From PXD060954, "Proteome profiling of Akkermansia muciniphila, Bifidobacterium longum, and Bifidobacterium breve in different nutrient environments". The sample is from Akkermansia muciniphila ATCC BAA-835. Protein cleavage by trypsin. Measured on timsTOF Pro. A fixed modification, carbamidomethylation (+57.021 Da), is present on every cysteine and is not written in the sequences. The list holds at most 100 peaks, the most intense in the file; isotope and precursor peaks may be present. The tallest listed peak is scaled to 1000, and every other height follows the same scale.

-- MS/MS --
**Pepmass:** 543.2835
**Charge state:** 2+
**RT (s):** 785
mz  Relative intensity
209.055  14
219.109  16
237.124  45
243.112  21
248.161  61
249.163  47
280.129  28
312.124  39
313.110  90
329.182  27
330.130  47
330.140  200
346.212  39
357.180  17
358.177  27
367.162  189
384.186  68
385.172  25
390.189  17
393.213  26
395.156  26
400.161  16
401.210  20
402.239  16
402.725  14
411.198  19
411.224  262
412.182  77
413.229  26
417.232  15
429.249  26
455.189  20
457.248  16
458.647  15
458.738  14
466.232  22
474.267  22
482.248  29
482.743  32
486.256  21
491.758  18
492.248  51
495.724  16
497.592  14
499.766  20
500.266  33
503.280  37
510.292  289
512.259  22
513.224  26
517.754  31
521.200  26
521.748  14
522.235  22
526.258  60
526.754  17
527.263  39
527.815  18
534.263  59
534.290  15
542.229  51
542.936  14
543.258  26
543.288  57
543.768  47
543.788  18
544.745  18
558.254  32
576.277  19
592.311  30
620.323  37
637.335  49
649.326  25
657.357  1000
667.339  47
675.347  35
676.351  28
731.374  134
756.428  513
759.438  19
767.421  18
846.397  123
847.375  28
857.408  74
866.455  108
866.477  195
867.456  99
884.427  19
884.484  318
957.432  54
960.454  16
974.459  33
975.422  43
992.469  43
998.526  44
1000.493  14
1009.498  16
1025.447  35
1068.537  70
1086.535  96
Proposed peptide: SNQVFVYTK
Reliability: almost certain
PTMs: none | Formula: C50H76N12O15 | Calculated mass: 1084.5553 Da | Precursor error: -2.6 ppm | Matched intensity: 53% | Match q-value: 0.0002 | Source protein: Outer membrane chaperone Skp (OmpH) (Amuc_0405, B2UND1) | Observed mass: 1084.552 Da | Residues the ladder does not order: T8-K9
Peak assignments:
657.357  y5
756.428  y6
884.484  y7
510.292  y4
411.224  y3
330.140  b3
866.477  y7-H2O
313.110  b3-NH3
412.182  b4-NH3
248.161  y2
998.526  y8
346.212  VFV internal
312.124  b3-H2O
675.347  b6
676.351  b6 isotope
329.182  y5++
393.213  y3-H2O
474.267  QVFV internal
499.766  y8++
411.198  b4-H2O
576.277  b5